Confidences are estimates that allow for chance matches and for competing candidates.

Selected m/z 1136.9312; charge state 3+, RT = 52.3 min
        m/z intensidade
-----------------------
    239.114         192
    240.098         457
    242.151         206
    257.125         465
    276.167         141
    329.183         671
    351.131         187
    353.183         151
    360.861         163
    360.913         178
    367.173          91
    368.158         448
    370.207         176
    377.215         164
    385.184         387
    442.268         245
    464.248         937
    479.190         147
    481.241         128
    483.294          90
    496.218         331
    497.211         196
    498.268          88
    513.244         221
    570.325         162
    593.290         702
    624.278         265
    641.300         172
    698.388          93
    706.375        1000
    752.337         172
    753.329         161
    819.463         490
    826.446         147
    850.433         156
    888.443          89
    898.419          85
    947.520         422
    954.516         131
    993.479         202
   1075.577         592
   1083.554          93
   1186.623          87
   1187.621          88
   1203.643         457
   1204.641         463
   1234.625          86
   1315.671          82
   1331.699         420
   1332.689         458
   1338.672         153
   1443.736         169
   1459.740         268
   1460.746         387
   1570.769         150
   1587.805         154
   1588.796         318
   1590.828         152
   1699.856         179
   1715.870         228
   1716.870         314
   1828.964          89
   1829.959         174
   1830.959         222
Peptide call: SLQIQQQQQQQQLLQQQ[+0.9840]QQQQILESTTR
Certainty: 0.30
Other contenders: SLQIQQQQQQQQLLQQQQ[+0.9840]QQQILESTTR [0.25]; SLQIQQQQQQQQLLQQQQQQQILESTTR selected as M+1 [0.15]; SLQIQQQQQQQQLLQQQQQ[+0.9840]QQILESTTR [0.10]
Source protein: PH domain-containing protein DDB_G0275795 (DDB_G0275795, Q1ZXL0) | Species: Dictyostelium discoideum
Peak assignments, taking the likeliest candidate:
internal LQ	242.151
internal QQ	257.125
y2	276.167
b3	329.183
y3	377.215
internal QQQ	385.184
b4	442.268
y4	464.248
internal LQIQ	483.294
internal QIQQ	498.268
internal QQQQ	513.244
b5	570.325
y5	593.290
b6	698.388
y6	706.375
y7	819.463
b7	826.446
y8	947.520
b8	954.516
y9	1075.577
y10-NH3	1186.623
y10-NH3 isotope	1187.621
y10	1203.643
y10 isotope	1204.641
y11	1331.699
b11	1338.672
y12-NH3	1443.736
y12	1460.746
y13-H2O	1570.769
y13	1588.796
y14-NH3	1699.856
y14	1716.870
y15	1829.959
y15 isotope	1830.959

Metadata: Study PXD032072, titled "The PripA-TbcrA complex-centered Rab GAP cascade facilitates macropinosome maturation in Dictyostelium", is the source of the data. Biological source: Dictyostelium discoideum. Protein digestion was performed with trypsin. Recorded with HCD fragmentation (instrument: Q Exactive).